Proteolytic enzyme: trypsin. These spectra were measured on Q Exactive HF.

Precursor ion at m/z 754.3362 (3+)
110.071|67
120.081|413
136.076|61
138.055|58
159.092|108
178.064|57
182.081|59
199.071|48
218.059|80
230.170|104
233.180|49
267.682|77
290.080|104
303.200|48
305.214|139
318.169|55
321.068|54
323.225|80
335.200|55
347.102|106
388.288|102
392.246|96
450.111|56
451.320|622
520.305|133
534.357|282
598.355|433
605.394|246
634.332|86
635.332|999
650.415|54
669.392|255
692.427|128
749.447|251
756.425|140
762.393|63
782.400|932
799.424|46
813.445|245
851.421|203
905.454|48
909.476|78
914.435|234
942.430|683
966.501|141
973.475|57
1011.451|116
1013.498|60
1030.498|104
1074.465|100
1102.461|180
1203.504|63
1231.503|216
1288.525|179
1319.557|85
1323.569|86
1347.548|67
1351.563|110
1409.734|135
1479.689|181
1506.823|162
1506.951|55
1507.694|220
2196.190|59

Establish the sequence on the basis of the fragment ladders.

Charge 3+ and m/z 754.3362 put the neutral mass of the precursor at 2259.987 Da.

y ladder from the C-terminus, baseline water + proton = 19.018:
y1 451.320: +432.302 = K(+304.21)
y2 598.355: +147.035 = M(+15.99)
y3 669.392: +71.037 = A
y4 756.425: +87.033 = S
y5 813.445: +57.020 = G
y6 973.475: +160.030 = C(+57.02)
y7 1030.498: +57.023 = G
Between the last y ion and the whole peptide (MH+): 1230.50 = a gap of unknown composition

From a start of one proton (1.007), the b ions read from the N-terminal end:
b1 392.246: +391.239 = S with the terminal +304.21
b2 520.305: +128.059 = Q
b3 635.332: +115.027 = D
b4 782.400: +147.068 = F
b5 942.430: +160.030 = C(+57.02)
b6 1102.461: +160.031 = C(+57.02)
b7 1231.503: +129.042 = E
b8 1288.525: +57.022 = G

Match = (tmtpro)-SQDFC(cam)C(cam)EGC(cam)GSAM(ox)K(tmtpro), mass (calc.) = 2259.988 Da.

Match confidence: firm
Peak annotations: 635.33 (b3), 782.40 (b4), 942.43 (b5), 451.32 (y1), 598.36 (y2), 120.08 (immonium F), 534.36 (y2-CH4SO), 669.39 (y3), 749.45 (y5-CH4SO), 605.39 (y3-CH4SO), 813.45 (y5), 914.44 (a5), 1231.50 (b7), 1102.46 (b6), 1288.53 (b8), 966.50 (y7-CH4SO), 756.43 (y4), 305.21 (intact tag), 520.31 (b2), 692.43 (y4-CH4SO), 347.10 (internal C(cam)EG), 290.08 (internal C(cam)E), 1030.50 (y7), 1074.47 (a6), 392.25 (b1), 218.06 (internal GC(cam)), 909.48 (y6-CH4SO), 1203.50 (a7), 973.48 (y6), 450.11 (internal C(cam)C(cam)E), 335.20 (y3²⁺), 321.07 (internal C(cam)C(cam)), 303.20 (y3-CH4SO²⁺)